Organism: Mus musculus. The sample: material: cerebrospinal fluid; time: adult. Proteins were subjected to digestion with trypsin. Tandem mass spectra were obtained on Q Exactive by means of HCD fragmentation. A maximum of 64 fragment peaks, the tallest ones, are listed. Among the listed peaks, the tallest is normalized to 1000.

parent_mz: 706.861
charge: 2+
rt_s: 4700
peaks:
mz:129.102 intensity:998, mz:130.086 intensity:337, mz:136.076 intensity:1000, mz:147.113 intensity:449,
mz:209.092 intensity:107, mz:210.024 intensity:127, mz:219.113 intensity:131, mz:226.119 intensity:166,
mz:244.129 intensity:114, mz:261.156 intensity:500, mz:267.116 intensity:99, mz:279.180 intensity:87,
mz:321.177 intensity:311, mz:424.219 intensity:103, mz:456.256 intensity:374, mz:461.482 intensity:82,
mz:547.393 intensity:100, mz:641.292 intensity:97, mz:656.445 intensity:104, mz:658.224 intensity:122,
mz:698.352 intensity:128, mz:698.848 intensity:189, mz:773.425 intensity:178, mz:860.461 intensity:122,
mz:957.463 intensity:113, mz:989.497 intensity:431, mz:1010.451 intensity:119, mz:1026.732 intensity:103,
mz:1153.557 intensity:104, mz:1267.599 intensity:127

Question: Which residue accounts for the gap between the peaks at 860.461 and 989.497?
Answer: That is a gap of 129.036, so it matches glutamate (E) (residue mass 129.043).

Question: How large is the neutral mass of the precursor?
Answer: The m/z less the proton mass (1.00728), all multiplied by 2, is 1411.707 Da.

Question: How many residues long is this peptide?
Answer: Residue count: 12.

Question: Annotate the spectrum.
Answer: y1 (147.11); y2 (261.16); y3 (424.22); y8 (957.46); b4 (456.26); b7 (773.43); b8 (860.46); b9 (989.50); y1-H2O (129.10); y1-NH3 (130.09); y2-NH3 (244.13); precursor-NH3(2+) (698.35); int. FA (219.11); imm(Y) (136.08); precursor-NH3(2+) M+1 (698.85)

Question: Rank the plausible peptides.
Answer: RALDFAVSEYNK
Match probability: 0.99
Lower-ranked matches: none

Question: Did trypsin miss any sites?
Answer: Cleavage did not occur after R1; the total is 1.